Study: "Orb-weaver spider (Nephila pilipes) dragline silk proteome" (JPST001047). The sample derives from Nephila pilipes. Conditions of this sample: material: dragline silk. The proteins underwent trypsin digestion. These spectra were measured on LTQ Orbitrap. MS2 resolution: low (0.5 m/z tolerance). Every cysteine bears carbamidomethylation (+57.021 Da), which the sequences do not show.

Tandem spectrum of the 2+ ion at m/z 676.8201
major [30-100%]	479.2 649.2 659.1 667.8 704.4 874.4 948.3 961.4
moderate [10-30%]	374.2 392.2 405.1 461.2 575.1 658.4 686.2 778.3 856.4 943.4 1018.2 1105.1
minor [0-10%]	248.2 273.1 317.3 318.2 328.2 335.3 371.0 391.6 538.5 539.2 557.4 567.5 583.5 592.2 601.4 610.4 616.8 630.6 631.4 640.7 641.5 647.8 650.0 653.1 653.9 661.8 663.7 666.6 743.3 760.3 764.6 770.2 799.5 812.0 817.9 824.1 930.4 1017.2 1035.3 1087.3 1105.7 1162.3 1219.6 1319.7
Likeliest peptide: GFLSGLEGLSGSGGD, probability 99%
PTMs: none
Calculated monoisotopic mass: 1351.6256 Da
Precursor error: +0.1 ppm
Explained intensity: 79%
Cleavages seen: 11 of 14
Source protein: Uncharacterized protein (NPIL_72661, A0A8X6MMH5)
Measured neutral mass: 1351.626 Da
Ions assigned: y3 at 248.2, y5 at 392.2, y6 at 479.2, y7 at 592.2, y8 at 649.2, y9 at 778.3, y11 at 948.3, y12 at 1035.3, b3 at 318.2, b4 at 405.1, b6 at 575.1, b7 at 704.4, b9 at 874.4, b10 at 961.4, b11 at 1018.2, b12 at 1105.7, b13 at 1162.3, b14 at 1219.6, y5-H2O at 374.2, y6-H2O at 461.2, y9-H2O at 760.3, y11-H2O at 930.4, y12-H2O at 1017.2, b7-H2O at 686.2, b8-H2O at 743.3, b9-H2O at 856.4, b10-H2O at 943.4, b12-H2O at 1087.3, precursor-H2O^2+ at 667.8